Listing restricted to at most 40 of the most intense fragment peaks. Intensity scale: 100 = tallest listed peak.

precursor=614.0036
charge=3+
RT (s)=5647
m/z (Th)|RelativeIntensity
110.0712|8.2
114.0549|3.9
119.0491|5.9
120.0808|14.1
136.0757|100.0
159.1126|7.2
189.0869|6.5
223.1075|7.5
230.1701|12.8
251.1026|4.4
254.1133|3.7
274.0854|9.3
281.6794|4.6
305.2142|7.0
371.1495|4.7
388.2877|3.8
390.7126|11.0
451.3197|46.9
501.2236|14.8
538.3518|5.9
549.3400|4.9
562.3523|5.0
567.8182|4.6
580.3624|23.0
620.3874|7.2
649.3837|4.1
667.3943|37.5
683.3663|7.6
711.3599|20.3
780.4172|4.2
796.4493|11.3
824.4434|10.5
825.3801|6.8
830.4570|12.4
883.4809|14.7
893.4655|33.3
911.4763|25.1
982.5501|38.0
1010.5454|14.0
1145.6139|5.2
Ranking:
* (+42.01)-AC(+57.02)ARPLISVYSEK(+304.21) (99%)
Modifications: acetylation on the N-terminus, carbamidomethylation on C2 and a TMTpro tag on K13
Formula: C75[13C]7H135N19[15N]2O24S
Theoretical neutral mass: 1838.9885 Da
Error: +0.2 ppm
Source protein: Large ribosomal subunit protein uL4 (RPL4, P36578)
Order taken from the database: A3-R4, P5-L6
Fragment assignments:
- 114.0549: b1
- 136.0757: imm(Y)
- 223.1075: YS-CO internal
- 251.1026: YS internal
- 274.0854: b2
- 281.6794: y2-H2O 2+
- 305.2142: whole tag
- 451.3197: y1
- 501.2236: b4
- 562.3523: y2-H2O
- 580.3624: y2
- 649.3837: y3-H2O
- 667.3943: y3
- 683.3663: a6
- 711.3599: b6
- 796.4493: a7
- 824.4434: b7
- 830.4570: y4
- 883.4809: a8
- 893.4655: b8-H2O
- 911.4763: b8
- 982.5501: a9
- 1010.5454: b9

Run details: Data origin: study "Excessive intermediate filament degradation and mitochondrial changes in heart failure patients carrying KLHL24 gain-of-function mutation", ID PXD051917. The biological source of the sample is Homo sapiens. Digestion was done with trypsin. Run on Orbitrap Exploris 480, fragmented with HCD.